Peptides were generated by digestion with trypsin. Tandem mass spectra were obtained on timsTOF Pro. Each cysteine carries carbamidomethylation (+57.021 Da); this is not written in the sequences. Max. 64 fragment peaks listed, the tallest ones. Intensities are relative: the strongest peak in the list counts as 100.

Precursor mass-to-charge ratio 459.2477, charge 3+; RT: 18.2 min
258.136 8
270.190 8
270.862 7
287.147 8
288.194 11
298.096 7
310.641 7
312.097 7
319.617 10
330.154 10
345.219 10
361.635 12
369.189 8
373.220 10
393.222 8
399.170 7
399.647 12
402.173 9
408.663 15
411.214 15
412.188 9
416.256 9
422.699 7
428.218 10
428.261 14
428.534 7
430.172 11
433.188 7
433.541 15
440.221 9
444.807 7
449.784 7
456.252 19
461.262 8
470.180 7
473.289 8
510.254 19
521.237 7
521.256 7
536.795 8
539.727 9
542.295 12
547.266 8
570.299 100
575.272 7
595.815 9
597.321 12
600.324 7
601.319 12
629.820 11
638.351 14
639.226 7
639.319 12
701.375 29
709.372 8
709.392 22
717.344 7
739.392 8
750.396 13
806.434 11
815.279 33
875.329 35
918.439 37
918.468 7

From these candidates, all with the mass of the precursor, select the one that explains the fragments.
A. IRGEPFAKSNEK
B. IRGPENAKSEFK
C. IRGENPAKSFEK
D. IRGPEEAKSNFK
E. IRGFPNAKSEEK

C, that is, IRGENPAKSFEK.

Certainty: very high
Assigned peaks: 270.19 [b2]; 428.26 [a4]; 456.25 [b4]; 510.25 [y4]; 570.30 [b5]; 638.35 [y5]; 709.39 [y6]; 806.43 [y7]